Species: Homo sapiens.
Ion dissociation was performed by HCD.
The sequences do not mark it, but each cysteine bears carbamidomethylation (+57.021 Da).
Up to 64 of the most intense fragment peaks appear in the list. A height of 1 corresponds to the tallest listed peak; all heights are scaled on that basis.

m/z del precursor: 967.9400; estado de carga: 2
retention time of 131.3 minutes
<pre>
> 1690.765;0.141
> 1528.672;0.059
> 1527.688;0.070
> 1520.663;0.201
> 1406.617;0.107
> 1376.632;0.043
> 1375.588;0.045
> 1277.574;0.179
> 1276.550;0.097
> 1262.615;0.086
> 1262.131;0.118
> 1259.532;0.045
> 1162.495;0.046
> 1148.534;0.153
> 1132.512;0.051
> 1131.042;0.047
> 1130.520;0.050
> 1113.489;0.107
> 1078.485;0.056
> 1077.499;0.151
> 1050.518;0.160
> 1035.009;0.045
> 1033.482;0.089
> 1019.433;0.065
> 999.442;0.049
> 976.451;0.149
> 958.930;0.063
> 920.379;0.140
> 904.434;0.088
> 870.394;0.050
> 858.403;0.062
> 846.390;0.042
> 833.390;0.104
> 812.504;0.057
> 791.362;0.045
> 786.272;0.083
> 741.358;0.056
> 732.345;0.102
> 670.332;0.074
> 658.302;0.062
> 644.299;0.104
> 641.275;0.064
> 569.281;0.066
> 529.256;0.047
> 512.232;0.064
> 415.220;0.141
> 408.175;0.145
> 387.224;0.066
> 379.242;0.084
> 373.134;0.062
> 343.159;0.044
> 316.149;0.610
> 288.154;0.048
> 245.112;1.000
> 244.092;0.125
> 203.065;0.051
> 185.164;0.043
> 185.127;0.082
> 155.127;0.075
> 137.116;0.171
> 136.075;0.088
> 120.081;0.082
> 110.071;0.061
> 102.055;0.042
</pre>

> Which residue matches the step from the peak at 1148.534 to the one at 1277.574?
The match is glutamate (E): gap 129.040, residue mass 129.043.

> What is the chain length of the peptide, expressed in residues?
The peptide has 17 residues.

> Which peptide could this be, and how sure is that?
- SDLVNEEATGQFHVYPE 0.99

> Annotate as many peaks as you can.
  102.06 imm. E
  110.07 imm. H
  120.08 imm. F
  136.08 imm. Y
  203.07 b2
  244.09 internal NE
  245.11 y2
  288.15 a3
  316.15 b3
  343.16 internal VNE
  373.13 internal NEE
  387.22 a4
  408.18 y3
  415.22 b4
  512.23 b5-NH3
  529.26 b5
  641.28 b6-NH3
  644.30 y5
  658.30 b6
  791.36 y6
  858.40 y15-NH3++
  958.93 parent-H2O++
  976.45 y8
  1077.50 y9
  1130.52 y10-H2O
  1148.53 y10
  1277.57 y11
  1406.62 y12
  1520.66 y13
  1690.77 b15

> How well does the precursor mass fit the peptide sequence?
From the calculated m/z, 967.9420, an error of -2.0 ppm follows.

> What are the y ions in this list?
y2, y3, y5, y6, y8, y9, y10, y11, y12 and y13.

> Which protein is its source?
Cell adhesion molecule CEACAM1 (CEACAM1, P13688), residues 127 to 143 (shared; other genes: 1).

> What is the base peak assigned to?
m/z 245.112 is due to y2, that is, the last 2 residues (PE), charge 1+.